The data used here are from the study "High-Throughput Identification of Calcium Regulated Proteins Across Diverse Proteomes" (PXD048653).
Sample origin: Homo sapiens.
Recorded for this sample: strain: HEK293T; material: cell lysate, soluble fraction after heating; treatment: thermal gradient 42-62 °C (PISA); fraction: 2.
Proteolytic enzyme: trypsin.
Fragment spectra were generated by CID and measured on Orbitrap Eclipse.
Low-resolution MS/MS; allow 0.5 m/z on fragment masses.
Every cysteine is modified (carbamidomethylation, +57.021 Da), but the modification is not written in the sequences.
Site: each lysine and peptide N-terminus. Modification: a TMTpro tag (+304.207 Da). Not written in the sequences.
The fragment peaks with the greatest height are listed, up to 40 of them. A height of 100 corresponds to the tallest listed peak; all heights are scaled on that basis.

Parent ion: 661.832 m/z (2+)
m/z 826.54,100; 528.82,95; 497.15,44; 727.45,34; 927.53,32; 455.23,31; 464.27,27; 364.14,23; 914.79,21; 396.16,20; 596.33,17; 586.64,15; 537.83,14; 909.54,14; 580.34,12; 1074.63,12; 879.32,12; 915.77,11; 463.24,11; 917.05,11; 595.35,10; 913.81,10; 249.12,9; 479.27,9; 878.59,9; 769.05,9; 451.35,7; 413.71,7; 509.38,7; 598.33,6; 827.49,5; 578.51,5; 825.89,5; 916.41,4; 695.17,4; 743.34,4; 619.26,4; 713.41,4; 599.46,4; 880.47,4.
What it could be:
1. GFAFVTFDD 99%
PTMs: only the fixed ones | Chemical formula: C57[13C]7H88N10[15N]2O18 | Matched intensity: 47% | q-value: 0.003 | Precursor neutral mass: 1321.649 Da | Cleavage: one end was not made by the enzyme | Order taken from the database: G1-F2
Labelled peaks: y2+ (249.12), y3+ (396.16), y4-H2O+ (479.27), y4+ (497.15), b2+ (509.38), b3+ (580.34), y5+ (596.33), b4+ (727.45), y6+ (743.34), b5+ (826.54), b5+ iso1 (827.49), b6-H2O+ (909.54), b6+ (927.53), b7+ (1074.63)